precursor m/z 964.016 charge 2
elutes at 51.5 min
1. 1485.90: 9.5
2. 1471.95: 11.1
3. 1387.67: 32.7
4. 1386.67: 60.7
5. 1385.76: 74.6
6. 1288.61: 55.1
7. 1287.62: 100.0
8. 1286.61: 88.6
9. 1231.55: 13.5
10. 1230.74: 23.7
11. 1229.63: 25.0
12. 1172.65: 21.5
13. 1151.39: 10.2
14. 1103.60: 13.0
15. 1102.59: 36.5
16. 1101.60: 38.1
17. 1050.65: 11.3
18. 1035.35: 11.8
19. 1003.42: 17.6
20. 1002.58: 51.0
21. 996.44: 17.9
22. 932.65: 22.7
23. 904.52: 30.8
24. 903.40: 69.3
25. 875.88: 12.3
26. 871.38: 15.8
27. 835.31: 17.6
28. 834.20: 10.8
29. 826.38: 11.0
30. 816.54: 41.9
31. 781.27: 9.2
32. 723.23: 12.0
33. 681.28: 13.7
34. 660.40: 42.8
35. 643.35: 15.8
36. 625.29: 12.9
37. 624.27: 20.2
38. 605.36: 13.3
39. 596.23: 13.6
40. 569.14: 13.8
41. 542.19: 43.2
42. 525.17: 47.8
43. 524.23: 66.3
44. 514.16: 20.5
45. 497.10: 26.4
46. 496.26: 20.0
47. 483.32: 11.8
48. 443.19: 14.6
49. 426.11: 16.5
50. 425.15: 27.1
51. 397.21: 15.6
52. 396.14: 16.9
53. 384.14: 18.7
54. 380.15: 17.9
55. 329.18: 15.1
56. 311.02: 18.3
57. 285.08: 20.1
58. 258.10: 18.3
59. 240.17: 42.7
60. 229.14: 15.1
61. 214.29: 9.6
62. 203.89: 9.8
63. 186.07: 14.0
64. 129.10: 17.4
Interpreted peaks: y6+ (660.40) | y8+ (816.54) | y9+ (903.40) | y10+ (1002.58) | y11+ (1101.60) | y12+ (1172.65) | y13+ (1229.63) | y14+ (1286.61) | y15+ (1385.76) | b2+ (258.10) | b3+ (329.18) | b4+ (443.19) | b5+ (542.19) | b9+ (826.38) | y1-H2O+ (129.10) | y6-NH3+ (643.35) | b2-H2O+ (240.17) | b3-H2O+ (311.02) | b4-H2O+ (425.15) | b5-H2O+ (524.23) | b6-NH3+ (624.27) | b7-NH3+ (681.28) | a5+ (514.16) | y9+ 13C (904.52) | y10+ 13C (1003.42) | y13+ 13C (1230.74) | y15+ 13C (1386.67)
Proposed peptide: EQANVVGGAVVSGVNQVATK
Chance of being right: 99%
Competing matches: none in contention
Mods: none
Monoisotopic mass: 1926.0171 Da
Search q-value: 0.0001
From protein: Gamma-synuclein (XELAEV_18034947mg, A0A974CET7)
Residues: 61-80
Species: Xenopus laevis
Observed mass: 1926.017 Da
Residues the ladder does not order: E1-Q2, G13-V14, N15-K20

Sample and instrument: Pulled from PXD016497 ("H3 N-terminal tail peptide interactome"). The sample was obtained from Xenopus laevis. The enzyme used for digestion was trypsin. The peptide ions were fragmented by HCD; the mass spectrometer was Orbitrap Fusion. MS2 resolution: low (0.5 m/z tolerance).